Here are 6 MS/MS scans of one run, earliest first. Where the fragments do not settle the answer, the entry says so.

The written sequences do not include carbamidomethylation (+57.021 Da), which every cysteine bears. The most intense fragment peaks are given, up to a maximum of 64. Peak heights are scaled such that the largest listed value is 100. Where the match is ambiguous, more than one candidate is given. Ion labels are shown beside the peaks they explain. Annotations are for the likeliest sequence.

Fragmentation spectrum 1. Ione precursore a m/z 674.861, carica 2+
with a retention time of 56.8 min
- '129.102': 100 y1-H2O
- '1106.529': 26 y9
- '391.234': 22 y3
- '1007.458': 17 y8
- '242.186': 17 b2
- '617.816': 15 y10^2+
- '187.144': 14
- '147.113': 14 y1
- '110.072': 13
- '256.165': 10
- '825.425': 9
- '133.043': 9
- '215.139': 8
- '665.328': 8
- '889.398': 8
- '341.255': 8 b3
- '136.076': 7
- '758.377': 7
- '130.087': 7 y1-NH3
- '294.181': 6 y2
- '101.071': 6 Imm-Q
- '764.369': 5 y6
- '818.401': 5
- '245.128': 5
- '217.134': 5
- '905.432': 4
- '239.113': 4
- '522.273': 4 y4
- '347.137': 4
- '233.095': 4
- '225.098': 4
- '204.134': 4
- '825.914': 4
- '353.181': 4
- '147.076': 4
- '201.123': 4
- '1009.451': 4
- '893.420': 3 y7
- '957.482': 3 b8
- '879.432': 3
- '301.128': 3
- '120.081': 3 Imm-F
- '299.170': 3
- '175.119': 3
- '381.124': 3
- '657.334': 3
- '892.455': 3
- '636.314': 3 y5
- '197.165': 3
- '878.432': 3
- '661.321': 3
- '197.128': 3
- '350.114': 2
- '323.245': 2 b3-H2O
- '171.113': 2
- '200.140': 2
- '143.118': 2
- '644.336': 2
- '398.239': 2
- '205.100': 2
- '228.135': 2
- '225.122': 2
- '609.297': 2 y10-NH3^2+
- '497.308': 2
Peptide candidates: {"IKVNEQNMPFK isolated at M+1": 0.99}
Cleavages seen: 10 of 10 | Protein match: Myophilin-like protein (NEMVEDRAFT_v1g203298, A7RWR1) | Protein positions: 73-83 | Species: Nematostella vectensis | Stretches of unproven order: none

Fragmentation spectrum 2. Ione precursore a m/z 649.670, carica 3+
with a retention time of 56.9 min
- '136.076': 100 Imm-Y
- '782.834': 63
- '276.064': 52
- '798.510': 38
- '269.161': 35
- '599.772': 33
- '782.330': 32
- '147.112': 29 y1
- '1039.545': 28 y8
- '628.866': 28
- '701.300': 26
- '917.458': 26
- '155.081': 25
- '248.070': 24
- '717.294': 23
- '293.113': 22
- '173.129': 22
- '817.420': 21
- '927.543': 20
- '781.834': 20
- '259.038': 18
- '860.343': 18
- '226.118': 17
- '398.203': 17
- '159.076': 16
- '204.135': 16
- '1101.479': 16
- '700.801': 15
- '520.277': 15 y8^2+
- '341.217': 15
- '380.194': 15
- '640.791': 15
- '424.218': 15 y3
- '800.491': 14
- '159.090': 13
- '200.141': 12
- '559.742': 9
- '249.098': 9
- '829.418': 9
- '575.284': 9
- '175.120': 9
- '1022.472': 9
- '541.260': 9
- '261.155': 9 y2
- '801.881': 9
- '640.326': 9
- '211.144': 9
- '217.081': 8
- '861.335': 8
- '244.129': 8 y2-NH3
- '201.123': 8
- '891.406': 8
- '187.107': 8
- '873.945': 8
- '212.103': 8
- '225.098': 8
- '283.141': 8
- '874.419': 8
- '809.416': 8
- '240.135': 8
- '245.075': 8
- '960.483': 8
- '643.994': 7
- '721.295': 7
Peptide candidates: {"KYEEQTKPLIEYYNK isolated at M+1": 0.70}

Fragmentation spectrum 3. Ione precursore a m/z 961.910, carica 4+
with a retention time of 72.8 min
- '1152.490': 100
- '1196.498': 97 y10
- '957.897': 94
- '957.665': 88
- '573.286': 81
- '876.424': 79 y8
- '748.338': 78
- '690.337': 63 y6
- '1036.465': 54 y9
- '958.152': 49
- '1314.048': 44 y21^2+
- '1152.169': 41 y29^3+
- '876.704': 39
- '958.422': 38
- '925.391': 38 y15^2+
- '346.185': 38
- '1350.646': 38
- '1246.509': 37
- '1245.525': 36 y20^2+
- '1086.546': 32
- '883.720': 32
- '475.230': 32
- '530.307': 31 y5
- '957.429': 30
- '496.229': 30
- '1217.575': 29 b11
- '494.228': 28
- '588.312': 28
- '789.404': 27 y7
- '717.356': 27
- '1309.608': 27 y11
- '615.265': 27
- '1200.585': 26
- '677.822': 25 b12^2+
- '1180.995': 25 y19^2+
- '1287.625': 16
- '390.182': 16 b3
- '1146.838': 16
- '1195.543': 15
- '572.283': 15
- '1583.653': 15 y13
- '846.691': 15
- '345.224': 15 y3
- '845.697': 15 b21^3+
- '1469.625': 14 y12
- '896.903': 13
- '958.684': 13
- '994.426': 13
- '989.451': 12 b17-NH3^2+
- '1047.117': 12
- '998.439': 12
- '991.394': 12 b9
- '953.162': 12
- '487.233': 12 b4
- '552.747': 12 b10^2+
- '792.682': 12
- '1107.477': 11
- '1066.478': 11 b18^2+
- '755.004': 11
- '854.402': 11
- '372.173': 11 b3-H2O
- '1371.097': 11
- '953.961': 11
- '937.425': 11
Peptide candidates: {"CTKPCSGEALLHENAYYHENCLCCSVCGQGLR isolated at M+1": 0.98}
Cleavages seen: 19 of 31 | Protein match: LIM zinc-binding domain-containing protein (NEMVEDRAFT_v1g164443, A7RZ98) | Protein positions: 10-41 | Species: Nematostella vectensis | Stretches of unproven order: C1-K3, C5-A9, N14-Y17, G28-Q29, G30-R32

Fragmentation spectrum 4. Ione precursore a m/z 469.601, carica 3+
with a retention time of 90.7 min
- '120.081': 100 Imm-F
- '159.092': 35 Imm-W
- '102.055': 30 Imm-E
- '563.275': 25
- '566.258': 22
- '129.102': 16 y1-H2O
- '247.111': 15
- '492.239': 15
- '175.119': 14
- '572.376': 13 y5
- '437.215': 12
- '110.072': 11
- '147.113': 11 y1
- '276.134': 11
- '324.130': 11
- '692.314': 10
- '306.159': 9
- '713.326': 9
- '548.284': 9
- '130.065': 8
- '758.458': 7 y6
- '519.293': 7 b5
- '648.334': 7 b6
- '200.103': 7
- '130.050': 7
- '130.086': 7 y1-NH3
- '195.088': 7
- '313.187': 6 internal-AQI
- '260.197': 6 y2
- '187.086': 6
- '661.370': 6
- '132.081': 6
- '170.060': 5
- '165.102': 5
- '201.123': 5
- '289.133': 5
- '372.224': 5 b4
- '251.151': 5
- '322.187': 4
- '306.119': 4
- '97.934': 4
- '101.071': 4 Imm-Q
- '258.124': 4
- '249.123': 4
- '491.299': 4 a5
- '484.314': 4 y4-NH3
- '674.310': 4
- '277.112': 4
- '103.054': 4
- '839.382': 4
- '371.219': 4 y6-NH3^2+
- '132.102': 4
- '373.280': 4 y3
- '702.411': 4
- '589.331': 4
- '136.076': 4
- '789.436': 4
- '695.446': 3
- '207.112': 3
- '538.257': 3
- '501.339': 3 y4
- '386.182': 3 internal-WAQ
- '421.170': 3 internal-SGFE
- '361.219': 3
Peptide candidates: {"KVSGFEWAQIIK isolated at M+1": 0.99}
Cleavages seen: 8 of 11 | Protein match: FERM domain-containing protein (NEMVEDRAFT_v1g126053, A7SPH7) | Protein positions: 234-245 | Species: Nematostella vectensis | Stretches of unproven order: K1-G4

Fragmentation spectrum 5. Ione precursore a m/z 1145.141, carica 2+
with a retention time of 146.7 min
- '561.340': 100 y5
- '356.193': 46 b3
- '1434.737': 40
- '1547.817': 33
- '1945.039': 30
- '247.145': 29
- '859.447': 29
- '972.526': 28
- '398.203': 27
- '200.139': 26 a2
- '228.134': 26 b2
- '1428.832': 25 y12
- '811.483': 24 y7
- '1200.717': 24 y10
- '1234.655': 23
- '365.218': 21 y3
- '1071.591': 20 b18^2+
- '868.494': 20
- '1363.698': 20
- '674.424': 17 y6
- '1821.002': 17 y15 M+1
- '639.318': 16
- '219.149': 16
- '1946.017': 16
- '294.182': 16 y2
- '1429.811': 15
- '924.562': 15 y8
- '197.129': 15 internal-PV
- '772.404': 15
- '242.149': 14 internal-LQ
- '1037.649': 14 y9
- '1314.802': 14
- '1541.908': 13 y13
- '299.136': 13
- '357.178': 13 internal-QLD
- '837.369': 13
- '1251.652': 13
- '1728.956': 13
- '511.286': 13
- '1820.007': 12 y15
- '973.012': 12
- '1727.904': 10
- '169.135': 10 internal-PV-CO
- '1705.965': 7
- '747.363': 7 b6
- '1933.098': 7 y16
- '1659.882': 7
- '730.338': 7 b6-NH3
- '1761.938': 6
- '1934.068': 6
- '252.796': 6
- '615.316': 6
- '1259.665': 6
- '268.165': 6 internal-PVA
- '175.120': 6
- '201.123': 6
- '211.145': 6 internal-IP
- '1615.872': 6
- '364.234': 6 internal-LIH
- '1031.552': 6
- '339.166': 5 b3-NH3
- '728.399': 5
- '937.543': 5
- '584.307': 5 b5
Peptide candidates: {"NLQLDYLDLYLIHIPVAFK isolated at M+1": 0.99}
Cleavages seen: 15 of 18 | Protein match: NADP-dependent oxidoreductase domain-containing protein (NEMVEDRAFT_v1g190239, A7SIT3) | Protein positions: 102-120 | Species: Nematostella vectensis | Stretches of unproven order: N1-L2, D8-L9, P15-V16

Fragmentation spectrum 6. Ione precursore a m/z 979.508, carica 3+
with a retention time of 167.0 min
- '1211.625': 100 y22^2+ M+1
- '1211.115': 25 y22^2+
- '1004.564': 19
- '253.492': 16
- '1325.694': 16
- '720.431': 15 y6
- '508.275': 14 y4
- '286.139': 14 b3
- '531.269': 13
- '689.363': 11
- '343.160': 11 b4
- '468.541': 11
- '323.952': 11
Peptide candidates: {"DAVGGLPGMEDVDKVEFGLGQVLVDFVK isolated at M+3": 0.60}

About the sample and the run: Taxonomy: Nematostella vectensis. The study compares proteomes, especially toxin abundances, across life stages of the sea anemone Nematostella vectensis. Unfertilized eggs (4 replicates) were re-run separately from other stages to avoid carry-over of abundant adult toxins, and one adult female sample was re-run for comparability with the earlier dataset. Protease for the digest: trypsin. The instrument in this experiment was Q Exactive; ions were fragmented by HCD.